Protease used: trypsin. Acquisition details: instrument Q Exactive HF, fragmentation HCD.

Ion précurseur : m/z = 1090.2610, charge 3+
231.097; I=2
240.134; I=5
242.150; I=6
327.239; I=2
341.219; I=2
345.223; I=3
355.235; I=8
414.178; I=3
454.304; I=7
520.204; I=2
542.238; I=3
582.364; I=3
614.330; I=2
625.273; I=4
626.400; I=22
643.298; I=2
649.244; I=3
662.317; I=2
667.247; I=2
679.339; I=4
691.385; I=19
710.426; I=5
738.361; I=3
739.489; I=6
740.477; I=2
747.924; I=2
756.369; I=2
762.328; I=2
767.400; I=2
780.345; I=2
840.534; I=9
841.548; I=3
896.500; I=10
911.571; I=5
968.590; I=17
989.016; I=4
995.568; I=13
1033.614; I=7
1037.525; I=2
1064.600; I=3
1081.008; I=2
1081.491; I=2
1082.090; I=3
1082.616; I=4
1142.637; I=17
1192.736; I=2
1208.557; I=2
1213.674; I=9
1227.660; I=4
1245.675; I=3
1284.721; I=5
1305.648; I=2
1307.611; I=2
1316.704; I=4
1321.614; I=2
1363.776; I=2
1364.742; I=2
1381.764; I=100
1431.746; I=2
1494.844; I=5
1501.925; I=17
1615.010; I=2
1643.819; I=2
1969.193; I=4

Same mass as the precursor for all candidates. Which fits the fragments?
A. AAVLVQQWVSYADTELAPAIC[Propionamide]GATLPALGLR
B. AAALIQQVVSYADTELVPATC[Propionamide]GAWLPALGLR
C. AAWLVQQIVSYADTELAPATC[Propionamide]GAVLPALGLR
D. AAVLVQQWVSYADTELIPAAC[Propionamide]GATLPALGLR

Pick D, AAVLVQQWVSYADTELIPAAC[Propionamide]GATLPALGLR. Matching the b and y ions to the spectrum gives 20 for A, 6 for B, 4 for C and 23 for D.

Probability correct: 90%
Ion assignments:
345.223  y3+
626.400  y6+
739.489  y7+
840.534  y8+
911.571  y9+
968.590  y10+
1142.637  y11+
1213.674  y12+
1284.721  y13+
1381.764  y14+
691.385  y14++
1494.844  y15+
747.924  y15++
242.150  b3+
355.235  b4+
454.304  b5+
582.364  b6+
710.426  b7+
896.500  b8+
995.568  b9+
1245.675  b11+
1316.704  b12+
1431.746  b13+
1364.742  y14-NH3+
1064.600  b10-H2O+
1227.660  b11-H2O+
1643.819  b15-H2O+
327.239  a4+
231.097  int(TE)
240.134  int(PAA)
341.219  int(LVQ)
542.238  int(PAAC[Propionamide]GA)